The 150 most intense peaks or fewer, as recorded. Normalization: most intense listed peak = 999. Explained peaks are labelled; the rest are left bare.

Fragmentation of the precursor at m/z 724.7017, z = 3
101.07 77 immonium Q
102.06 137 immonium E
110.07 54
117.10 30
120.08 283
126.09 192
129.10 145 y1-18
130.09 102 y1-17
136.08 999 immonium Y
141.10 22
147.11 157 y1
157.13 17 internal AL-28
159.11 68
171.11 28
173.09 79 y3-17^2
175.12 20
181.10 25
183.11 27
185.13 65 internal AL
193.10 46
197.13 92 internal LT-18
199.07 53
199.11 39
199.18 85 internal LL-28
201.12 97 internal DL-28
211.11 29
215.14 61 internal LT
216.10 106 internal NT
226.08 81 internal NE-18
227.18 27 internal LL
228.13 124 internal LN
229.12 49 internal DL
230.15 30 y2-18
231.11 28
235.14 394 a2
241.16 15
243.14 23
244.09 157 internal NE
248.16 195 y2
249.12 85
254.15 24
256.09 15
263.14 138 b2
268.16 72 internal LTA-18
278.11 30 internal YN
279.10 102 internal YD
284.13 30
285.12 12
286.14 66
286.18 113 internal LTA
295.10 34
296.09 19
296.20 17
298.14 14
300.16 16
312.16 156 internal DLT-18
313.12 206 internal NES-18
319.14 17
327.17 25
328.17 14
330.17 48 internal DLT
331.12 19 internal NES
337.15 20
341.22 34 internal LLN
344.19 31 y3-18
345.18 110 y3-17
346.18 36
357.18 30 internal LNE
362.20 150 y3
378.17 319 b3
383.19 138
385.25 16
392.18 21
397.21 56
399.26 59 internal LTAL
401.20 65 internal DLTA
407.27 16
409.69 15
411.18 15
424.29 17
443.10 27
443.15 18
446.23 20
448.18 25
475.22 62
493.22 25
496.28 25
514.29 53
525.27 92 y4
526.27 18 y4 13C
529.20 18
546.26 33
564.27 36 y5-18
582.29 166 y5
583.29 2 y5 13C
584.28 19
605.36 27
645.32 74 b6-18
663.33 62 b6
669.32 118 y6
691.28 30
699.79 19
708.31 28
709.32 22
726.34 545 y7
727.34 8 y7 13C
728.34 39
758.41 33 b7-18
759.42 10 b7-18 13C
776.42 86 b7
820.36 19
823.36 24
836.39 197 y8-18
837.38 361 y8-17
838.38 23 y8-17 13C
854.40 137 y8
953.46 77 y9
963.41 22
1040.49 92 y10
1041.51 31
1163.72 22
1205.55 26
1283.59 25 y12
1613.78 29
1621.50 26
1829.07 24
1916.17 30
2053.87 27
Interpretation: VYDLTALLNESVQGSGYNTK
Estimated probability: 0.99
Mods: none
Formula: C95H150N24O34
Monoisotopic mass: 2171.0746 Da
Intensity explained: 74%
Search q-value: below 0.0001
Residues the ladder does not order: V1-Y2, L4-A6, N9-E10

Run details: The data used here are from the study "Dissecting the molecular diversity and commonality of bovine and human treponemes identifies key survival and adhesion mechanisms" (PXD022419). Conditions of this sample: material: cell pellet. Protease used: trypsin. Instrument | Q Exactive.